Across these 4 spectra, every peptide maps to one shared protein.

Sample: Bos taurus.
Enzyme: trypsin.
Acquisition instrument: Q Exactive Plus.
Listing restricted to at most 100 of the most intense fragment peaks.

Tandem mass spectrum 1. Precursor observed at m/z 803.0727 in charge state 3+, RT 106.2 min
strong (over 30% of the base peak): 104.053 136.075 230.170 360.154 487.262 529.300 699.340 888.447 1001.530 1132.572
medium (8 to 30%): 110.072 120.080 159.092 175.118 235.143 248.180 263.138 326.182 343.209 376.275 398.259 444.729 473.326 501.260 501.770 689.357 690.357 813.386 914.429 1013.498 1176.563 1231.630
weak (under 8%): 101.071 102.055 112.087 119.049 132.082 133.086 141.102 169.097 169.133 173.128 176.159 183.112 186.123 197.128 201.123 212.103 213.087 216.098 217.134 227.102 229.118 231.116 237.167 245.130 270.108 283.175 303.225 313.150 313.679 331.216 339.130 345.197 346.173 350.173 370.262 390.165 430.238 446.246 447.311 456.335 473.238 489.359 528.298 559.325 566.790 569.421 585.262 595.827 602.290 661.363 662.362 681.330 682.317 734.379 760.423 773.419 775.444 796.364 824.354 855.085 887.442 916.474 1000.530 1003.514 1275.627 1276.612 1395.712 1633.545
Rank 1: [TMT6plex]-PAMPFDLMVYVTNPDGSPAR
Match probability: 0.99
Fragment assignments: 104.053 = M immonium | 112.087 = R-NH3 immonium | 120.080 = F immonium | 136.075 = Y immonium | 141.102 = PA-CO internal | 169.097 = PA internal | 173.128 = VT-CO internal | 175.118 = y1 | 183.112 = VT-H2O internal | 201.123 = VT internal | 212.103 = NP internal | 213.087 = PD internal | 216.098 = TN internal | 217.134 = PF-CO internal | 229.118 = DL internal | 230.170 = cleaved tag | 231.116 = MV internal | 235.143 = VY-CO internal | 245.130 = PF internal | 263.138 = VY internal | 270.108 = PDG internal | 313.150 = TNP internal | 326.182 = y3-NH3 | 343.209 = y3 | 350.173 = y7++ | 360.154 = PFD internal | 370.262 = a2 | 398.259 = b2 | 430.238 = y4 | 473.238 = PFDL internal | 487.262 = y5 | 529.300 = b3 | 585.262 = y6-NH3 | 602.290 = y6 | 681.330 = y7-H2O | 682.317 = y7-NH3 | 699.340 = y7 | 773.419 = b5 | 796.364 = y8-NH3 | 813.386 = y8 | 888.447 = b6 | 914.429 = y9 | 1001.530 = b7 | 1013.498 = y10 | 1132.572 = b8 | 1176.563 = y11 | 1231.630 = b9 | 1275.627 = y12

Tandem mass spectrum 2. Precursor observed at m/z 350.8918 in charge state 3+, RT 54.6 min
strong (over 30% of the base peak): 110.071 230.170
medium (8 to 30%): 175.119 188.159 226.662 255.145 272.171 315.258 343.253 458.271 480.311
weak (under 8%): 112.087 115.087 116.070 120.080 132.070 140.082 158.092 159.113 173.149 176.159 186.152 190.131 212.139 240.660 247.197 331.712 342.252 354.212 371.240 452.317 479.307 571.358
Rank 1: [TMT6plex]-LHLSVPR
Match probability: 0.99
Fragment assignments: 110.071 = H immonium | 112.087 = R-NH3 immonium | 158.092 = y1-NH3 | 175.119 = y1 | 230.170 = cleaved tag | 240.660 = b2++ | 255.145 = y2-NH3 | 272.171 = y2 | 315.258 = a1 | 331.712 = b4-H2O++ | 343.253 = b1 | 354.212 = y3-NH3 | 371.240 = y3 | 452.317 = a2 | 458.271 = y4 | 480.311 = b2 | 571.358 = y5

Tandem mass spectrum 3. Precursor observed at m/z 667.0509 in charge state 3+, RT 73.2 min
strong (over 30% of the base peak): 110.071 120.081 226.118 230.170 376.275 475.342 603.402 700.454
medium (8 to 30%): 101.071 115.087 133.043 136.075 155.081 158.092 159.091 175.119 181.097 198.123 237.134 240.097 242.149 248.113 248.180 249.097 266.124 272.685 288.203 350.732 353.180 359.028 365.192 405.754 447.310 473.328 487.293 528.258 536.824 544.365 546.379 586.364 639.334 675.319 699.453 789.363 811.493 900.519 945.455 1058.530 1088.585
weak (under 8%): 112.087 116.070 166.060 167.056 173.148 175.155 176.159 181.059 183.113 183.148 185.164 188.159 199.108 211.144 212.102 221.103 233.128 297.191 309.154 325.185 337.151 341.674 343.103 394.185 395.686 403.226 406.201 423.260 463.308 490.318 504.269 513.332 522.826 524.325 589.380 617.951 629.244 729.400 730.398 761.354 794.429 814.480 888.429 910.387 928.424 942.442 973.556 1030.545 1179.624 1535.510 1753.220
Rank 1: VHQYFNVGLIQPGAVK[TMT6plex]
Match probability: 0.99
Fragment assignments: 101.071 = Q immonium | 110.071 = H immonium | 120.081 = F immonium | 136.075 = Y immonium | 226.118 = PGA internal | 230.170 = cleaved tag | 237.134 = b2 | 325.185 = PGAV internal | 350.732 = y5++ | 365.192 = b3 | 376.275 = y1 | 475.342 = y2 | 528.258 = b4 | 546.379 = y3 | 603.402 = y4 | 675.319 = b5 | 700.454 = y5 | 789.363 = b6 | 811.493 = y6-NH3 | 888.429 = b7 | 928.424 = b8-NH3 | 945.455 = b8 | 1030.545 = a9 | 1058.530 = b9

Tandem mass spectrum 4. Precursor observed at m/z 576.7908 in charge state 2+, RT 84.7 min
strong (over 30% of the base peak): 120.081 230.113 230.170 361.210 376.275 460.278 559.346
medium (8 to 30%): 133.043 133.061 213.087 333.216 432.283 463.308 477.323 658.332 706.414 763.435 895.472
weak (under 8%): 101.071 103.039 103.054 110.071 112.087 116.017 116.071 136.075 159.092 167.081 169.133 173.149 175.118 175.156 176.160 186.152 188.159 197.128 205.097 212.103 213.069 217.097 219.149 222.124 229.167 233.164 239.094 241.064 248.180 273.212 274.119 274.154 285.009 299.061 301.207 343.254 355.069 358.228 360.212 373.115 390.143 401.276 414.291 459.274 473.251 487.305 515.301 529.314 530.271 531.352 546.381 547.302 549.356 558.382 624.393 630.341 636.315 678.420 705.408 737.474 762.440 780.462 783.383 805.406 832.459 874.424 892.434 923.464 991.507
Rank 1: [TMT6plex]-MVVFGC[Carbamidomethyl]PN
Match probability: 0.99
Fragment assignments: 120.081 = F immonium | 133.043 = C(cam) immonium | 133.061 = y1 | 205.097 = FG internal | 212.103 = y2-H2O | 213.087 = y2-NH3 | 230.113 = y2 | 230.170 = cleaved tag | 333.216 = a1 | 361.210 = b1 | 373.115 = y3-NH3 | 390.143 = y3 | 432.283 = a2 | 460.278 = b2 | 531.352 = a3 | 559.346 = b3 | 678.420 = a4 | 706.414 = b4 | 763.435 = b5 | 895.472 = a6 | 923.464 = b6

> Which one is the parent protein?
Complement C3 (C3, Q2UVX4).